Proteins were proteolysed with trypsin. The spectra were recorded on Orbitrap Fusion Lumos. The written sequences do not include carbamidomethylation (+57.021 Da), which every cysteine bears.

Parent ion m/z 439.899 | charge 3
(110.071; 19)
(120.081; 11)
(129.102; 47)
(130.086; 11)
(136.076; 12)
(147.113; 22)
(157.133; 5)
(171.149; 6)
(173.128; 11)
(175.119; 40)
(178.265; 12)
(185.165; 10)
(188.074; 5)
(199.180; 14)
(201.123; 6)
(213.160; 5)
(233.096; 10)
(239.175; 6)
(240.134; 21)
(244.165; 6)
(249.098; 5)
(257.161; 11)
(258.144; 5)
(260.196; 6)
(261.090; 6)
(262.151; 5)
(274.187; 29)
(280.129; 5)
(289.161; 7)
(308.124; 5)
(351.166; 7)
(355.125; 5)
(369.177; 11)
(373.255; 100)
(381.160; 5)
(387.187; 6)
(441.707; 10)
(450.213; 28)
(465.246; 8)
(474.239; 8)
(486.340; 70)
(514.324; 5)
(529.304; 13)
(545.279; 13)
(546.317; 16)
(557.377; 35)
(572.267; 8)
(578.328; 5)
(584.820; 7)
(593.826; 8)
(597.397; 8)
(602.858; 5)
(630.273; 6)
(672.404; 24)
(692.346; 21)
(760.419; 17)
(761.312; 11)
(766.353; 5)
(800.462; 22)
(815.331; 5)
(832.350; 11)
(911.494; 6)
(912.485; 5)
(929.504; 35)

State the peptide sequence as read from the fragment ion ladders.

Neutral mass 1316.675 Da (precursor m/z 439.899, 3+).

Reading from the C-terminal end, the y series starts at water plus a proton (19.018):
y1 175.119: +156.101 = R
y2 274.187: +99.068 = V
y3 373.255: +99.068 = V
y4 486.340: +113.085 = L/I
y5 557.377: +71.037 = A
y6 672.404: +115.027 = D
y7 800.462: +128.058 = Q
y8 929.504: +129.042 = E
From the last y ion to the whole peptide (MH+): 388.18 = a gap (residues unknown)

Here is the b series, read from the N-terminus and starting from a proton (1.007):
b2 261.090: +260.083 = perhaps E + M (order unknown)
b ion 761.312: +500.222 = a gap (residues unknown)
b ion 832.350: +71.038 = A

From b 261.090, y 929.504 and the neutral mass: 128.10 = K

So far the sequence reads [gap 260.083]KEQDALVVR, with masses in place of the unread parts. L is written for L/I.

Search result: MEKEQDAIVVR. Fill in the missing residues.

260.083: ME, 260.083 by calculation
Peptide mass: 1316.676 Da (calculated).

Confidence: firm, 99%
Fragment ions:
175.119,y1
274.187,y2
373.255,y3
486.340,y4
557.377,y5
672.404,y6
800.462,y7
929.504,y8
529.304,y9^2
593.826,y10^2
261.090,b2
761.312,b6
381.160,b6^2
832.350,b7
257.161,y2-17
911.494,y8-18
912.485,y8-17
584.820,y10-18^2
815.331,b7-17
233.096,a2
185.165,IV-28 internal
213.160,IV internal
240.134,EK-18 internal
258.144,EK internal
369.177,EKE-18 internal
387.187,EKE internal